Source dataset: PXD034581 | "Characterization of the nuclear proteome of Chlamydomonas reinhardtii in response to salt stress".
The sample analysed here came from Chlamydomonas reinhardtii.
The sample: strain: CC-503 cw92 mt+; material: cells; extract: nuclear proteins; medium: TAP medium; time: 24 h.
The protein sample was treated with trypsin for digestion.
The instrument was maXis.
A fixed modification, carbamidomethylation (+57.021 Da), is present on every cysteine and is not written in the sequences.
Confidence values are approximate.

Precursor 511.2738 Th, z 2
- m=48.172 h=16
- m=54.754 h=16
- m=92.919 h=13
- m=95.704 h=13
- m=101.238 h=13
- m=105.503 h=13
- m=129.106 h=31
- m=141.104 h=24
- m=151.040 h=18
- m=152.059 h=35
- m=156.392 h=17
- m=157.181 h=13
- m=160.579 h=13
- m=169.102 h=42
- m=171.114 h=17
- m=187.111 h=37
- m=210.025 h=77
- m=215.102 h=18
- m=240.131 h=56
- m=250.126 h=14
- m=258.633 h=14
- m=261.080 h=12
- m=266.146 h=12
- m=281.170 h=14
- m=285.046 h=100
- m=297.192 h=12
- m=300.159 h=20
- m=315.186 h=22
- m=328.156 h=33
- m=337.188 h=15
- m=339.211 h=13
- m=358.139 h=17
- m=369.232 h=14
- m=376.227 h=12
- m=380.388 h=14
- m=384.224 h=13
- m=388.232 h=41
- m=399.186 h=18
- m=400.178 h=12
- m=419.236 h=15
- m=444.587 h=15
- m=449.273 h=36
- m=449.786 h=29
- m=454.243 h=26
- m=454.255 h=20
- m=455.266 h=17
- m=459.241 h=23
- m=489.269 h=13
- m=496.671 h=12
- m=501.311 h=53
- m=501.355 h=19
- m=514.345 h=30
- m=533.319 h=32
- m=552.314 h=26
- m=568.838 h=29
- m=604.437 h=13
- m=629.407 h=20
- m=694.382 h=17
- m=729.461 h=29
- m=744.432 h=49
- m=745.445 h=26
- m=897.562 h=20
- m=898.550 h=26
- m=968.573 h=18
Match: NYDKLNVR
P(correct): 0.90
Runners-up: none close
PTMs: none
Monoisotopic mass: 1020.5352 Da
Mass error: -2.1 ppm
Matched intensity: 12%
Bonds covered: 5 of 7
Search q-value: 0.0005
Protein: Uncharacterized protein (CHLRE_03g172950v5, A0A2K3DX78)
Observed mass: 1020.533 Da
Residues whose order the peaks leave open: N6-R8
Fragment annotation: {"y3 +NVR": 388.232, "y4 +L": 501.311, "y5 +K": 629.407, "y6 +D": 744.432, "y7^2 +Y": 454.255}